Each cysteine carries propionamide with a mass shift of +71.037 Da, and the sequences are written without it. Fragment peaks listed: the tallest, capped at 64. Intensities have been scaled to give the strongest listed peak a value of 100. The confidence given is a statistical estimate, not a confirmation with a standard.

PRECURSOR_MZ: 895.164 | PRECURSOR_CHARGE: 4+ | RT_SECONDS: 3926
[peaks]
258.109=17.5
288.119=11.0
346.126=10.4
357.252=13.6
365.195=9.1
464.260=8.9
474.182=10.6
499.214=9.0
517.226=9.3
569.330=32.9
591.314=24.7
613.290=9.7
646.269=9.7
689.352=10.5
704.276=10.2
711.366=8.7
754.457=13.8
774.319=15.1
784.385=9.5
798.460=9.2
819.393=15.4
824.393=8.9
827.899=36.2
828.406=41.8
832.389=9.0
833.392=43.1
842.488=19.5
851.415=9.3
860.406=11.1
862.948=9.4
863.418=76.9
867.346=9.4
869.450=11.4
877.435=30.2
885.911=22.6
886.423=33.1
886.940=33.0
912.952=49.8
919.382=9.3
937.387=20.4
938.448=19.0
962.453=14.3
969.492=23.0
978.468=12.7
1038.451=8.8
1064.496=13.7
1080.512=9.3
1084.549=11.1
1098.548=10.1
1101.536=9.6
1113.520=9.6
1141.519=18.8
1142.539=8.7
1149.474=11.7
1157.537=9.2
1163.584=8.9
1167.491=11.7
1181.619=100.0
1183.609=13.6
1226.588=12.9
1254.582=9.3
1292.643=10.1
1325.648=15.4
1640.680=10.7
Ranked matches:
1. SEATQEQYTESEEQLVASEEQPSQDGKPDLPK | very strong
Modifications: none
Molecular formula: C149H233N39O63
Backbone bonds with an ion: 17 of 31
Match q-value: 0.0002
Source protein: Histone acetyltransferase KAT6A (KAT6A, Q92794)
Position in protein: 906-937
Annotation: {"258.109": "internal QE", "288.119": "b3+", "346.126": "internal ESE", "357.252": "y3+", "474.182": "internal SEEQ", "499.214": "b5-H2O+", "517.226": "b5+", "569.330": "y5+", "591.314": "y11++", "646.269": "b6+", "689.352": "y19+++", "754.457": "y7+", "774.319": "b7+", "784.385": "y14++", "819.393": "y15-NH3++", "827.899": "y15++", "828.406": "y15++ isotope", "863.418": "y16++", "912.952": "y17++", "919.382": "b8-H2O+", "937.387": "b8+", "969.492": "y18++", "1038.451": "b9+", "1149.474": "b10-H2O+", "1167.491": "b10+", "1181.619": "y11+", "1292.643": "y12-NH3+"}

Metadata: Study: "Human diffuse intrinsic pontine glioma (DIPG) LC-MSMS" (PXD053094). The sample was prepared from Homo sapiens. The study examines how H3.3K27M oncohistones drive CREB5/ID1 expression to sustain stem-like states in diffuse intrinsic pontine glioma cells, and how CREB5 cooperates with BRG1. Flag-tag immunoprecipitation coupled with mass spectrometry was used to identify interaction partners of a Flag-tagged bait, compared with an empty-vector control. Conditions of this sample: material: anti-Flag immunoprecipitate from whole-cell lysate; extract: Flag affinity pull-down, SDS-PAGE gel bands. Proteins were digested with trypsin. Mass spectrometer: Q Exactive HF. Fragmentation method: HCD.